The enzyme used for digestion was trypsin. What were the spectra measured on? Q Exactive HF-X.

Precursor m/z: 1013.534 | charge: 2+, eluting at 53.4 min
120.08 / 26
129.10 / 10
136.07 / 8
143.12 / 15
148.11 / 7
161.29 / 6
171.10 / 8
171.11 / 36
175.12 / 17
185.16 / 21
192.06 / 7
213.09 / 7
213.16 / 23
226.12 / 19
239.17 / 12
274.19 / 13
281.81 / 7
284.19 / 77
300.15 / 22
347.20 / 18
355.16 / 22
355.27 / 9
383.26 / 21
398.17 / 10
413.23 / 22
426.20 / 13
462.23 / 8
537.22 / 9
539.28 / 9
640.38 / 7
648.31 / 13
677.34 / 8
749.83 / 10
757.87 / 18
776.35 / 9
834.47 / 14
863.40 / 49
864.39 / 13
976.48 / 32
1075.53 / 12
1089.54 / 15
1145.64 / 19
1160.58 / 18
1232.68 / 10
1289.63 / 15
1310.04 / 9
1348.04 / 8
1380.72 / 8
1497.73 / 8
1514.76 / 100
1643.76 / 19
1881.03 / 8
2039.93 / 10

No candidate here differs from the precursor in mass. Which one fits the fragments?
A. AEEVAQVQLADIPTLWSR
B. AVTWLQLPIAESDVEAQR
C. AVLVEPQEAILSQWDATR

C fits best. Matches (b and y ions) = 1 for A, 2 for B and 13 for C.

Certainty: 99%
Fragment annotation: [(143.12, "a2"), (171.11, "b2"), (175.12, "y1"), (185.16, "internal-VL-CO"), (213.16, "internal-VL"), (226.12, "internal-PQ"), (284.19, "b3"), (347.20, "y3"), (355.16, "internal-EPQ"), (355.27, "a4"), (383.26, "b4"), (426.20, "internal-PQEA"), (462.23, "y4"), (539.28, "internal-PQEAI"), (648.31, "y5"), (757.87, "y13++"), (776.35, "y6"), (863.40, "y7"), (976.48, "y8"), (1089.54, "y9"), (1145.64, "b11-H2O"), (1160.58, "y10"), (1232.68, "b12-H2O"), (1289.63, "y11"), (1497.73, "y13-NH3"), (1514.76, "y13"), (1643.76, "y14")]